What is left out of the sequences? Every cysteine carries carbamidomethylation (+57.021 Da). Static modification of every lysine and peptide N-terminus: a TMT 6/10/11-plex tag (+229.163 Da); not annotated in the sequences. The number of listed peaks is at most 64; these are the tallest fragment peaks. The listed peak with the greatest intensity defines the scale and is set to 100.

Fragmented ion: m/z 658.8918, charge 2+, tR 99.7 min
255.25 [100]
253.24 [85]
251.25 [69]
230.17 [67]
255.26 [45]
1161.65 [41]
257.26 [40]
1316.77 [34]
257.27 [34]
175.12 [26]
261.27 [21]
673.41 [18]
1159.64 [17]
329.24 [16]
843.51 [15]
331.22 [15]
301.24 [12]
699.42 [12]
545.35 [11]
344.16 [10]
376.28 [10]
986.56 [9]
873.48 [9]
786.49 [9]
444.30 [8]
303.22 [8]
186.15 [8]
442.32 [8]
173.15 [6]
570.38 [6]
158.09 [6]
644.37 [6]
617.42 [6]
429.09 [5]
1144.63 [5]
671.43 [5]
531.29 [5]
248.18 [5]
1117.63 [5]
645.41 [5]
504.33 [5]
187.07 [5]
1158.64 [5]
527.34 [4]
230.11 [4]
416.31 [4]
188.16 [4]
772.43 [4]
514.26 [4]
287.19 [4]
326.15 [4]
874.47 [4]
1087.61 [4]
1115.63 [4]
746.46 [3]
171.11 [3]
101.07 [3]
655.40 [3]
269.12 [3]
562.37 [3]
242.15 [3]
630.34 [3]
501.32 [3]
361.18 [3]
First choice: TITQLGLGER
Confidence: 99%
Elemental formula: C54[13C]4H102N15[15N]O18
Precursor mass error: +2.1 ppm
Intensity explained: 32%
Measured neutral mass: 1315.769 Da
Residues whose order the peaks leave open: G8-E9
Annotated peaks:
101.07 Imm-Q
158.09 y1-NH3
175.12 y1
230.17 cleaved tag
303.22 a1
331.22 b1
344.16 y3-NH3
361.18 y3
416.31 a2
444.30 b2
514.26 y5-NH3
527.34 b3-H2O
531.29 y5
545.35 b3
644.37 y6
645.41 a4
655.40 b4-H2O
673.41 b4
772.43 y7
786.49 b5
843.51 b6
873.48 y8
986.56 y9
1316.77 parent

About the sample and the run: The sample was taken from Cyprinodon variegatus. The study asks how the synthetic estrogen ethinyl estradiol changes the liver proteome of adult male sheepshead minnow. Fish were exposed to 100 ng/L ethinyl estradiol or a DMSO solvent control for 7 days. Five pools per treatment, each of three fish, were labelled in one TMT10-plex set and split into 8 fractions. Sample details: run type: fraction series; material: liver; sex: male; TMT mix: 5 ethinyl estradiol 100 ng/L pools and 5 solvent control (DMSO) pools; time: 7 days exposure. Proteolytic enzyme: trypsin. Spectra were acquired on LTQ Orbitrap Elite.